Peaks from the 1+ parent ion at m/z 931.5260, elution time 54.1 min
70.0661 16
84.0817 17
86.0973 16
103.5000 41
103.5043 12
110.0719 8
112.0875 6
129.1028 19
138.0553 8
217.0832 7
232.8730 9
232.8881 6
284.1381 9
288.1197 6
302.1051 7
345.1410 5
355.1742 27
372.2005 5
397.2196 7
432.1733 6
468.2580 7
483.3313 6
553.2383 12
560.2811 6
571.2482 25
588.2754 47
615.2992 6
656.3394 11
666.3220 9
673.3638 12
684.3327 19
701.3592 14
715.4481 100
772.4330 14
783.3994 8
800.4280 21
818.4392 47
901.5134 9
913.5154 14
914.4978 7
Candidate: SEAGSRIVL
Match confidence: 99%
Mods: none
Matched intensity: 55%
Bonds covered: 7 of 8
Source protein: ADP-dependent glucokinase (ADPGK, Q9BRR6)
Taxon: Homo sapiens
Order taken from the database: S1-E2
Peak labels:
* 86.10 = imm. L/I
* 112.09 = imm. R-NH3
* 217.08 = b_2
* 288.12 = b_3
* 345.14 = b_4
* 372.20 = internal-AGSR
* 432.17 = b_5
* 483.33 = y_4-NH3
* 560.28 = a_6
* 571.25 = b_6-NH3
* 588.28 = b_6
* 673.36 = a_7
* 684.33 = b_7-NH3
* 701.36 = b_7
* 715.45 = y_7
* 772.43 = a_8
* 783.40 = b_8-NH3
* 800.43 = b_8
* 913.52 = p-H2O
* 914.50 = p-NH3

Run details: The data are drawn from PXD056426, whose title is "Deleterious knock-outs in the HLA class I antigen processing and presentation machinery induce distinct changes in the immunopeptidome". The sample is from Homo sapiens. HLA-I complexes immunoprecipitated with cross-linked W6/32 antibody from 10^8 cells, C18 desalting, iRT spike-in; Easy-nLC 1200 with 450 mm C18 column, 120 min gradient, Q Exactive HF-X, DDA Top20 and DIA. Sample details: strain: HAP1; material: cultured cells; extract: HLA class I immunopeptides (W6/32 immunoprecipitation). Enzyme field: none; sample not digested. Fragmentation type: HCD.